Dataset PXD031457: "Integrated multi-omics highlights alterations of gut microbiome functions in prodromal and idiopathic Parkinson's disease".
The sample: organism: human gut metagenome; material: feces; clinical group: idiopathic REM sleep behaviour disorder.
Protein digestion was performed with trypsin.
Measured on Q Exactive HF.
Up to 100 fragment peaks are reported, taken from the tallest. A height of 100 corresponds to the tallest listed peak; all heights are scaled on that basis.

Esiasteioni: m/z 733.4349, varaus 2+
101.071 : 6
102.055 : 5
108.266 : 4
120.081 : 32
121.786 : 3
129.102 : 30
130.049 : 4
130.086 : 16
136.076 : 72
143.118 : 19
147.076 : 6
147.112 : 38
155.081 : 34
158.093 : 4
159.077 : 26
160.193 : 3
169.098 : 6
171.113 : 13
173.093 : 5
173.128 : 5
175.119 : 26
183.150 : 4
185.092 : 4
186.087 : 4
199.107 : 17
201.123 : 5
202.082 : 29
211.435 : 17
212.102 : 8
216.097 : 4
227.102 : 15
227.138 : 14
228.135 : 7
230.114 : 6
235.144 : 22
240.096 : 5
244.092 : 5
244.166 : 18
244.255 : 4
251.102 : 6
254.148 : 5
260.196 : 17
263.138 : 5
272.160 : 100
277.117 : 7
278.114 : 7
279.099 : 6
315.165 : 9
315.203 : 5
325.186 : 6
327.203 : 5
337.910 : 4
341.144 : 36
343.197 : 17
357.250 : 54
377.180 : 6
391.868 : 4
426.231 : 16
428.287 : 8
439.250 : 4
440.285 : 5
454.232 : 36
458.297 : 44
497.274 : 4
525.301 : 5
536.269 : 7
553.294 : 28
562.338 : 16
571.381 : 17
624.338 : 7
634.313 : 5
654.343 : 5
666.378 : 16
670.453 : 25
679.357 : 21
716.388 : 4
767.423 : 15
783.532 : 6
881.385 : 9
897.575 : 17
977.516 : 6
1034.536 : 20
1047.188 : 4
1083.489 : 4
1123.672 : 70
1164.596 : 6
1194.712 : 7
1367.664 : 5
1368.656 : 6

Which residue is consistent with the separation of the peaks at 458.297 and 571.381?
For a gap of 113.084, the match is leucine or isoleucine (L/I), with residue mass 113.084.

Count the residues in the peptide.
14 residues long.

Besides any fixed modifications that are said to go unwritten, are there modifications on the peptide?
The answer is no.

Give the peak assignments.
  147.112 y1
  260.196 y2
  357.250 y3
  458.297 y4
  571.381 y5
  670.453 y6
  783.532 y7
  897.575 y8
  1123.672 y10
  562.338 y10^2
  1194.712 y11
  159.077 b2
  272.160 b3
  343.197 b4
  129.102 y1-H2O
  130.086 y1-NH3
  440.285 y4-H2O
  254.148 b3-H2O
  325.186 b4-H2O
  244.166 a3
  315.203 a4
  327.203 int(NIV)
  341.144 int(PEN)
  454.232 int(PENI)
  553.294 int(PENIV)
  666.378 int(PENIVI)
  102.055 immonium E

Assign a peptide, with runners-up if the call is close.
TGIAPENIVITPLK
Probability: 0.99

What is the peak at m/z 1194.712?
The signal at m/z 1194.712 corresponds to y11, namely the last 11 residues (APENIVITPLK), charge 1+.

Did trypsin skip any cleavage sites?
The peptide contains none.